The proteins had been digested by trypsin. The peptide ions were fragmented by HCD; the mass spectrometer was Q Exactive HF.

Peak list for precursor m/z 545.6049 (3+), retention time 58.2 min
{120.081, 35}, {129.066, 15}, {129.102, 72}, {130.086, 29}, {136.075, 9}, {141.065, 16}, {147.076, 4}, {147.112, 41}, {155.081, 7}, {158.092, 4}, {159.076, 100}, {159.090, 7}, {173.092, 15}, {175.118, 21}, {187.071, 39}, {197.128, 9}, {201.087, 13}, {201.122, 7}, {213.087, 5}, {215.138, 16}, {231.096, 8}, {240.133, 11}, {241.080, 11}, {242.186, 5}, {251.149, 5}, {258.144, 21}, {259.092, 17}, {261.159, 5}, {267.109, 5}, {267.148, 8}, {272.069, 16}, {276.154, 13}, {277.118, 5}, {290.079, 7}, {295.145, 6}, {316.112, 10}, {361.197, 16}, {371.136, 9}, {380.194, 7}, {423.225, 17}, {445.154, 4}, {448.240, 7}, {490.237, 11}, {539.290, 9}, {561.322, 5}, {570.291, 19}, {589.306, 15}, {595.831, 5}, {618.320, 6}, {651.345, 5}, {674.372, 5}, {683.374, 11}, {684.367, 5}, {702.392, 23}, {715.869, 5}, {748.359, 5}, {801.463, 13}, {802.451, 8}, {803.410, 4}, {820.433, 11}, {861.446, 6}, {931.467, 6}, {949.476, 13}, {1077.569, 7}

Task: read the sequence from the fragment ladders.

Precursor m/z 545.6049, charge 3+, neutral mass 1633.793 Da.

Stepping through the y ions from the C-terminus, beginning from water plus a proton (19.018):
y1 147.112: +128.094 = K
y2 276.154: +129.042 = E
y3 423.225: +147.071 = F
y4 570.291: +147.066 = F
y5 683.374: +113.083 = L/I
y6 820.433: +137.059 = H
y7 949.476: +129.043 = E
y8 1077.569: +128.093 = K
From the end of the y ladder to the whole peptide (MH+): 557.23 = a gap (residues unknown)

Start at 1.007 (a proton) and follow the b series from the N-terminus:
b? 187.071: +186.064 = possibly W, or A + D, or E + G (order not shown)
b? 316.112: +129.041 = E
b? 445.154: +129.042 = E

Given the precursor mass, the b ion at 445.154 and the y ion at 1077.569 break bonds that are 113.08 apart: L/I

The steps fix <186.064>EELKEHLFFEK, where a mass stands for residues that they leave open. Mass does not tell L from I, so L stands for either.

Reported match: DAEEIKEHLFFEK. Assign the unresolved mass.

186.064 = DA (calculated 186.064)
The whole peptide comes to 1633.799 Da, against 1633.793 measured.

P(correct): 99%
Fragment annotation:
159.076: a2
129.102: y1-H2O
147.112: y1
187.071: b2
120.081: immonium F
130.086: y1-NH3
258.144: y2-H2O
570.291: y4
259.092: internal EE
423.225: y3
173.092: internal AE-CO
201.087: internal AE
949.476: y7
276.154: y2
241.080: internal EE-H2O
820.433: y6
683.374: y5
316.112: b3
539.290: y8++
231.096: internal EE-CO
267.148: internal FF-CO
380.194: internal EHL
1077.569: y8
931.467: y7-H2O
295.145: internal FF
595.831: y9++
277.118: internal FE
267.109: internal EH
251.149: internal HL
261.159: internal LF
651.345: y10-H2O++
715.869: y11-H2O++
242.186: internal IK
803.410: y6-NH3
445.154: b4